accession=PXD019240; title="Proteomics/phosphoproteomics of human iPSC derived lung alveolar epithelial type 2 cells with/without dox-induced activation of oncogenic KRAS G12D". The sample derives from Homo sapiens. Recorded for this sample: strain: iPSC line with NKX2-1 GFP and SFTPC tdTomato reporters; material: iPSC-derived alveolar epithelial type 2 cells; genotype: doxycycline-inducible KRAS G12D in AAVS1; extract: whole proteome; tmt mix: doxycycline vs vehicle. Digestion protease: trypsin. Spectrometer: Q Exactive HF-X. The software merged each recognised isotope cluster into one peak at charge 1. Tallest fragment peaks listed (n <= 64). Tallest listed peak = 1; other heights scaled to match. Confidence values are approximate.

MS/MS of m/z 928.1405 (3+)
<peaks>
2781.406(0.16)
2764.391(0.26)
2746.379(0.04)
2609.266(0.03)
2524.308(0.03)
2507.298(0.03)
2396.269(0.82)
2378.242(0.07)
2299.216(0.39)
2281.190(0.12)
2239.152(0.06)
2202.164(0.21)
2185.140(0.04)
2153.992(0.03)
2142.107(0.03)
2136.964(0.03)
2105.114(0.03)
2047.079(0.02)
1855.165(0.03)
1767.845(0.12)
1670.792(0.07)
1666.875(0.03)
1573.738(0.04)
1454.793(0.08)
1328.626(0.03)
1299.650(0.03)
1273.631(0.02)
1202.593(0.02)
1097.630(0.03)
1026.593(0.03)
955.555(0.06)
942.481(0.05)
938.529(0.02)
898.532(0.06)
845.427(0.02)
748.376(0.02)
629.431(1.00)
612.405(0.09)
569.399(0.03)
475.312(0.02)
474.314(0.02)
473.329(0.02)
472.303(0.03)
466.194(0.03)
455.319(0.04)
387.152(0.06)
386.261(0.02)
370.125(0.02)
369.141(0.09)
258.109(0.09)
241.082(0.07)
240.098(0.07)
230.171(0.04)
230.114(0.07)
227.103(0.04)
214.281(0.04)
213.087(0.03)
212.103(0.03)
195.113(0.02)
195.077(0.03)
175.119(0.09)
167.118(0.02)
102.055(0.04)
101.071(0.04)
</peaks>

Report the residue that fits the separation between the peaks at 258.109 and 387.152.
A gap of 129.043 fits glutamate (E), residue mass 129.043.

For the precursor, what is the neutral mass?
The m/z less the proton mass (1.00728), all multiplied by 3, is 2781.400 Da.

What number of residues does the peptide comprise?
25 residues.

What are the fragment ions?
175.119 (y1 +R); 629.431 (y3 +PK(tmt)); 898.532 (y6 +PGD); 955.555 (y7 +G); 1026.593 (y8 +A); 1097.630 (y9 +A); 1454.793 (y13); 1666.875 (y15 +PD); 2105.114 (y19); 2202.164 (y20 +P); 2299.216 (y21 +P); 2396.269 (y22 +P); 258.109 (b2 +QE); 387.152 (b3 +E); 1328.626 (b12); 2153.992 (b22); 612.405 (y3-17); 938.529 (y7-17); 2185.140 (y20-17); 2281.190 (y21-18); 2378.242 (y22-18); 2507.298 (y23-18); 240.098 (b2-18); 241.082 (b2-17); 369.141 (b3-18); 370.125 (b3-17); 466.194 (b4-18); 2136.964 (b22-17); 101.071 (a1); 230.114 (a2); 167.118 (int PP-28); 195.113 (int PP); 212.103 (int GPG); 213.087 (int PD); 227.103 (int EP); 455.319 (int PK(tmt)); 102.055 (imm. E); 230.171 (intact tag)

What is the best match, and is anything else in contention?
QEEPPPGPQRPDQSAAAAGPGDPK(tmt)R, probability 99%

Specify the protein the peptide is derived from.
Telomerase RNA component interacting RNase (TRIR, Q9BQ61), residues 81 to 105.

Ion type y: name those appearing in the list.
y1, y3, y6, y7, y8, y9, y13, y15, y19, y20, y21 and y22.

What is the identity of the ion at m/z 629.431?
The peak at m/z 629.431 comes from y3, that is, the last 3 residues (PKR), charge 1+.